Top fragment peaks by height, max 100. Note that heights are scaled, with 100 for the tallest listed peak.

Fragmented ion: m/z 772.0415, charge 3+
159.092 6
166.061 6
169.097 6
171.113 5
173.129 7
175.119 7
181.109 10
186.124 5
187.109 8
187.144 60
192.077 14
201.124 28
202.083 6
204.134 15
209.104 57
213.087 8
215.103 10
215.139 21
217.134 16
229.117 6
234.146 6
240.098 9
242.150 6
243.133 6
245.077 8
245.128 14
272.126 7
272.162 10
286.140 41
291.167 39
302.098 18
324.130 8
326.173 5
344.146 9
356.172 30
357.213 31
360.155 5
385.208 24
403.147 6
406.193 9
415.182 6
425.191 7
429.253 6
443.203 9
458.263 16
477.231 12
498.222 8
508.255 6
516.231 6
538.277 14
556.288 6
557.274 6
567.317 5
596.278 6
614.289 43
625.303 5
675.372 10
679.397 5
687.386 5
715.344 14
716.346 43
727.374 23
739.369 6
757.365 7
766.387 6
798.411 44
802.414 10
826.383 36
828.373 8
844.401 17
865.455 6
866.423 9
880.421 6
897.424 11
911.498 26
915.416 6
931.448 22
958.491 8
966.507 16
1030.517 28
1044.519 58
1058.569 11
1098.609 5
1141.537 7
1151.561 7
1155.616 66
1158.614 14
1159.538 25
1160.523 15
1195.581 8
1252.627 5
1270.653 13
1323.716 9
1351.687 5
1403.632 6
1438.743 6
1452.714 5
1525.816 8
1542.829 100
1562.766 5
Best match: AHFSISNSAEDPFIAIHADSK[Carbamidomethyl], probability 0.75
Precursor neutral mass: 2313.103 Da
Peak annotations:
- 1155.62: y10+
- 209.10: b2+
- 798.41: y7+
- 614.29: y5+
- 291.17: y2+
- 826.38: b8-H2O+
- 356.17: b3+
- 201.12: internal SI
- 911.50: y8+
- 727.37: y6+
- 844.40: b8+
- 217.13: internal PF-CO
- 204.13: y1+
- 538.28: b5-H2O+
- 245.13: internal PF
- 1270.65: y11+
- 477.23: y4+
- 1058.57: y9+
- 897.42: b9-H2O+
- 181.11: a2+
- 443.20: b4+
- 406.19: y3+
- 213.09: internal DP
- 187.11: y1-NH3+
- 245.08: internal ED
- 324.13: internal HAD
- 425.19: b4-H2O+
- 757.37: b7+
- 173.13: internal SI-CO
- 429.25: internal PFIA
- 596.28: y5-H2O+
- 403.15: internal SAED
- 202.08: internal SN
- 556.29: b5+
- 1403.63: b13+
- 1452.71: y13-H2O+
- 186.12: y1-H2O+
- 1252.63: y11-H2O+
- 360.16: internal DPF
- 679.40: internal PFIAIH

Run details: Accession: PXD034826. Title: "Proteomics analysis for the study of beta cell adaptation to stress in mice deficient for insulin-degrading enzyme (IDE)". Source organism: Mus musculus. Proteins were cut into peptides with trypsin. For these measurements the instrument was timsTOF. Charge deconvolution was applied to those fragments whose charge was readable.